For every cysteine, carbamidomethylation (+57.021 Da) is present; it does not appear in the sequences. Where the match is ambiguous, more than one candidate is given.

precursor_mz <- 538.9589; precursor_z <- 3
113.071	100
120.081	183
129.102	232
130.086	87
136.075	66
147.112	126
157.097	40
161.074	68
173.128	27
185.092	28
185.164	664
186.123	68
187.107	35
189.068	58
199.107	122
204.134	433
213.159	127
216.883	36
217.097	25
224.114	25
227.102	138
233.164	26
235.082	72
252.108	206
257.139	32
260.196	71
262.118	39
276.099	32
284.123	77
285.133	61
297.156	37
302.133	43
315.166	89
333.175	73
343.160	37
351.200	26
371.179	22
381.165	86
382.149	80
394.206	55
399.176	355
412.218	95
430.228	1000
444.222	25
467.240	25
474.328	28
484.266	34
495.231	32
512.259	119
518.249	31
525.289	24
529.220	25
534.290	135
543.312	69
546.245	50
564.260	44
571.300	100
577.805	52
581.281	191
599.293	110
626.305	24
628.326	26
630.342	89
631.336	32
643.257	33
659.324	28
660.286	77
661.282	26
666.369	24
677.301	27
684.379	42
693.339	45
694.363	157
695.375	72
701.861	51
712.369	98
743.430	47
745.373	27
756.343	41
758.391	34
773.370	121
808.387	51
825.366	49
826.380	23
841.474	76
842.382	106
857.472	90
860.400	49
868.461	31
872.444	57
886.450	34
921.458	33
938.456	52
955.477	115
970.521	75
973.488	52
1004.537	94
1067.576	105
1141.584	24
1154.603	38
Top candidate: VIFNHFNLSIPEGK
Confidence in the match: very strong
Alternatives: none
PTMs: none | Chemical formula: C76H115N19O20 | Precursor mass error: -1.1 ppm | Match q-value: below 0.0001 | From protein: Amino acid ABC transporter ATP-binding protein (IGS65_002405, A0AAX1K3Q5) | Protein positions: 15-28 | Taxon: Streptococcus mutans | Measured neutral mass: 1613.855 Da | Stretches of unproven order: V1-I2
Peak assignments: 147.11 -> y1, 204.13 -> y2, 333.18 -> y3, 430.23 -> y4, 543.31 -> y5, 630.34 -> y6, 743.43 -> y7, 857.47 -> y8, 1004.54 -> y9, 1141.58 -> y10, 571.30 -> y10^2+, 628.33 -> y11^2+, 701.86 -> y12^2+, 213.16 -> b2, 758.39 -> b6, 872.44 -> b7, 129.10 -> y1-18, 130.09 -> y1-17, 186.12 -> y2-18, 187.11 -> y2-17, 315.17 -> y3-18, 412.22 -> y4-18, 693.34 -> y12-17^2+, 484.27 -> b8-18^2+, 185.16 -> a2, 199.11 -> PE-28 internal, 227.10 -> PE internal, 257.14 -> HF-28 internal, 262.12 -> FN internal, 284.12 -> PEG internal, 285.13 -> HF internal, 546.25 -> FNHF internal, 120.08 -> immonium F
Probable second peptide in the scan: NHFLSLVGMSPEETHTILK, charge 4, m/z 539.03; its peaks: 252.11 -> b2, 260.20 -> y2, 399.18 -> b3, 474.33 -> y4, 512.26 -> b4, 599.29 -> b5, 841.47 -> y7, 868.46 -> b8, 970.52 -> y8, 1067.58 -> y9, 1154.60 -> y10

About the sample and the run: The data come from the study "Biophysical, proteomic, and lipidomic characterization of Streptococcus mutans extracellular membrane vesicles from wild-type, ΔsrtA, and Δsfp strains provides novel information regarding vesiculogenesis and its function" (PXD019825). Species sampled: Streptococcus mutans serotype C. Streptococcus mutans wild type and deletion mutants of sortase A and the 4'-phosphopantetheinyl transferase Sfp were compared. These runs are the proteomes of cytoplasmic membrane preparations from each strain. The design tests how the gene deletions change the membrane proteome. The sample: material: cytoplasmic membrane; medium: Terleckyj defined medium; genotype: srtA deletion. Protein cleavage by trypsin. Data acquired on Q Exactive HF.